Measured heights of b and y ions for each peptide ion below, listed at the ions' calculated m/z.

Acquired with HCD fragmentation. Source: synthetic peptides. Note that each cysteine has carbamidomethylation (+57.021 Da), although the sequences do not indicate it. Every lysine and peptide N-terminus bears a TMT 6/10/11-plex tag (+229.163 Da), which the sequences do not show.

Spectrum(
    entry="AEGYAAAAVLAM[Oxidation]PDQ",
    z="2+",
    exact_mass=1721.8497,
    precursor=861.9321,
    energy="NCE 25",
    m_z=[147.076,262.103,359.156,430.250,506.192,577.229,650.335,690.313,721.372,789.381,792.409,863.446,934.483,1033.552,1146.636,1217.673,1364.708],
    relInt=[90,90,999,10,130,40,10,60,30,20,50,80,160,230,140,190,250],
    ion=["y(1)","y(2)","y(3)","b(2)","y(4)","y(5)","b(4)","y(6)","b(5)","y(7)","b(6)","b(7)","b(8)","b(9)","b(10)","b(11)","b(12)"]
)

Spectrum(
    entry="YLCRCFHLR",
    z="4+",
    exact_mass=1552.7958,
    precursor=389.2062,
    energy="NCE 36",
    m_z=[175.119,213.135,286.669,288.203,387.864,393.234,411.728,425.262,444.735,491.744,506.318,524.750,565.278,572.330,581.292,666.348,732.361],
    relInt=[999,150,20,939,30,819,480,420,40,190,360,170,70,120,250,60,150],
    ion=["y(1)","y(3)^2","y(4)^2","y(2)","y(8)^3","b(1)","b(4)^2","y(3)","y(6)^2","b(5)^2","b(2)","y(7)^2","b(6)^2","y(4)","y(8)^2","b(3)","y(5)"]
)

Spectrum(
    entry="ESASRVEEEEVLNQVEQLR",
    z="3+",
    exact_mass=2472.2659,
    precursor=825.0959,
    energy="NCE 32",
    m_z=[175.119,288.203,359.213,380.711,416.262,430.245,443.741,446.245,494.767,500.283,517.282,545.304,559.288,604.314,623.809,644.373,688.331,737.865,743.381,772.431,794.407,851.428,886.474,915.458,964.992,979.003,999.558,1014.521,1029.513,1058.037,1093.542,1098.627,1150.084,1227.669,1356.712,1375.654,1485.754],
    relInt=[659,100,250,290,490,50,30,50,609,30,90,380,519,40,539,230,999,859,160,210,759,430,470,500,210,20,310,50,300,220,190,180,130,120,80,30,40],
    ion=["y(1)","y(2)","b(1)","b(5)^2","y(3)","b(6)^2","y(7)^2","b(2)","b(7)^2","y(8)^2","b(3)","y(4)","b(8)^2","b(4)","b(9)^2","y(5)","b(10)^2","b(11)^2","y(12)^2","y(6)","b(12)^2","b(13)^2","y(7)","b(14)^2","b(15)^2","y(16)^2","y(8)","y(17)^2","b(16)^2","y(18)^2","b(17)^2","y(9)","b(18)^2","y(10)","y(11)","b(10)","y(12)"]
)

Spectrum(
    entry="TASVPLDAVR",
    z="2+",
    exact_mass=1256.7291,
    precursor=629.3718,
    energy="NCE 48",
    m_z=[175.119,274.187,331.218,345.224,402.255,460.251,489.287,588.355,670.388,769.457,856.489,913.519,927.526],
    relInt=[999,80,280,799,290,40,669,310,70,10,10,40,20],
    ion=["y(1)","y(2)","b(1)","y(3)","b(2)","y(4)","b(3)","b(4)","y(6)","y(7)","y(8)","b(7)","y(9)"]
)

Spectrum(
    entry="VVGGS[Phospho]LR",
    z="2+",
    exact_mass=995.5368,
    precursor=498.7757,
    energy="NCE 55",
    m_z=[175.119,288.203,329.239,428.307,485.328,542.350],
    relInt=[999,150,789,270,330,190],
    ion=["y(1)","y(2)","b(1)","b(2)","b(3)","b(4)"]
)

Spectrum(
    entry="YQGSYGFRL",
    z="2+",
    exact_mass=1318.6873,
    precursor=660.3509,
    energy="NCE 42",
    m_z=[132.102,288.203,393.234,435.271,492.293,521.292,578.314,594.804,655.356,665.346,742.388,799.410,828.409,885.430,927.468],
    relInt=[90,120,719,50,120,460,400,100,90,999,60,220,290,749,200],
    ion=["y(1)","y(2)","b(1)","y(3)","y(4)","b(2)","b(3)","b(8)^2","y(5)","b(4)","y(6)","y(7)","b(5)","b(6)","y(8)"]
)

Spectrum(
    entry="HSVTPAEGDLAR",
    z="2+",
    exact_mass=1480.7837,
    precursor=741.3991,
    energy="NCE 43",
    m_z=[175.119,246.156,359.240,367.229,411.737,454.261,474.267,476.258,531.289,553.330,562.283,654.377,660.331,731.368,822.467,828.421,929.469,951.510,1028.537,1115.569,1123.558],
    relInt=[779,110,999,509,30,490,40,20,340,300,30,310,40,20,50,230,80,20,80,170,60],
    ion=["y(1)","y(2)","y(3)","b(1)","b(6)^2","b(2)","y(4)","b(7)^2","y(5)","b(3)","b(9)^2","b(4)","y(6)","y(7)","b(6)","y(8)","y(9)","b(7)","y(10)","y(11)","b(9)"]
)

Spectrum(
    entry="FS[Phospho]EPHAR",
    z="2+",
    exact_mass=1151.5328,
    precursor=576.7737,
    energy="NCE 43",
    m_z=[175.119,246.156,377.239,383.215,480.268,609.310],
    relInt=[839,160,260,60,999,80],
    ion=["y(1)","y(2)","b(1)","y(3)","y(4)","y(5)"]
)

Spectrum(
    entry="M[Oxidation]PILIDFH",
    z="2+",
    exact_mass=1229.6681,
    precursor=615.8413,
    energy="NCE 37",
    m_z=[156.077,303.145,377.206,418.172,531.256,587.342,644.340,700.427,813.511,854.477,928.538,1075.606],
    relInt=[999,370,170,100,30,100,20,120,20,30,120,20],
    ion=["y(1)","y(2)","b(1)","y(3)","y(4)","b(3)","y(5)","b(4)","b(5)","y(7)","b(6)","b(7)"]
)

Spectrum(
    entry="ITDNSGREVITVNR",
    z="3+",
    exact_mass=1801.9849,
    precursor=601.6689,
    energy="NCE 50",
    m_z=[175.119,289.162,343.254,388.230,444.302,487.267,489.278,551.788,559.329,565.817,601.322,602.362,622.839,657.864,673.372,701.430,708.388,760.404,817.425,830.473,973.526,1102.569,1130.628],
    relInt=[999,150,450,130,200,190,320,220,809,10,100,280,40,20,240,190,10,60,120,170,20,10,20],
    ion=["y(1)","y(2)","b(1)","y(3)","b(2)","b(7)^2","y(4)","b(8)^2","b(3)","y(10)^2","b(9)^2","y(5)","y(11)^2","b(10)^2","b(4)","y(6)","b(11)^2","b(5)","b(6)","y(7)","b(7)","b(8)","y(10)"]
)

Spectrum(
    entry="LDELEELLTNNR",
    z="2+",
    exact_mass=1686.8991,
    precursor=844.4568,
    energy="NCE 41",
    m_z=[175.119,289.162,343.254,403.205,458.281,504.252,587.324,617.337,700.408,730.421,829.450,859.463,958.493,988.506,1071.577,1101.590,1184.661,1230.632,1345.659],
    relInt=[509,170,320,140,939,170,679,130,410,310,639,230,999,130,340,180,70,260,140],
    ion=["y(1)","y(2)","b(1)","y(3)","b(2)","y(4)","b(3)","y(5)","b(4)","y(6)","b(5)","y(7)","b(6)","y(8)","b(7)","y(9)","b(8)","y(10)","y(11)"]
)

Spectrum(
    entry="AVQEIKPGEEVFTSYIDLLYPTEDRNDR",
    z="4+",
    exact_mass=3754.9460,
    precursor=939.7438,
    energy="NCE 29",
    m_z=[175.119,280.649,501.734,564.363,583.265,696.349,770.461,819.977,893.511,987.551,1002.460,1183.138,1194.619,1239.680,1315.125],
    relInt=[500,500,166,999,166,666,333,333,166,166,166,666,333,166,333],
    ion=["y(1)","y(4)^2","y(8)^2","b(6)^2","y(9)^2","y(11)^2","b(5)","b(11)^2","b(12)^2","b(14)^2","y(8)","b(17)^2","b(27)^3","b(18)^2","y(22)^2"]
)

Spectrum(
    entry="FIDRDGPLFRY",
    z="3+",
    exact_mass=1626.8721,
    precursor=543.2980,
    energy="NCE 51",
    m_z=[182.081,338.182,377.239,381.229,438.742,467.253,485.251,490.323,515.780,572.322,598.335,605.350,626.328,695.388,752.409],
    relInt=[50,100,999,50,300,270,190,350,50,130,190,679,70,120,310],
    ion=["y(1)","y(2)","b(1)","b(4)^2","b(5)^2","b(6)^2","y(3)","b(2)","b(7)^2","b(8)^2","y(4)","b(3)","y(10)^2","y(5)","y(6)"]
)

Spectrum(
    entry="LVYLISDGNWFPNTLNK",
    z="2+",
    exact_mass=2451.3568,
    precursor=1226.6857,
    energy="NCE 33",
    m_z=[343.254,376.276,442.323,490.319,603.403,605.386,704.450,718.470,818.493,831.554,915.546,918.586,1033.613,1062.615,1090.635,1204.677,1248.694,1362.737,1390.757,1419.758,1534.785,1537.825,1621.817,1734.901,1847.985],
    relInt=[470,280,619,330,160,569,110,719,40,509,999,110,320,250,50,170,80,60,110,140,40,110,100,30,10],
    ion=["b(1)","y(1)","b(2)","y(2)","y(3)","b(3)","y(4)","b(4)","y(5)","b(5)","y(6)","b(6)","b(7)","y(7)","b(8)","b(9)","y(8)","y(9)","b(10)","y(10)","y(11)","b(11)","y(12)","y(13)","y(14)"]
)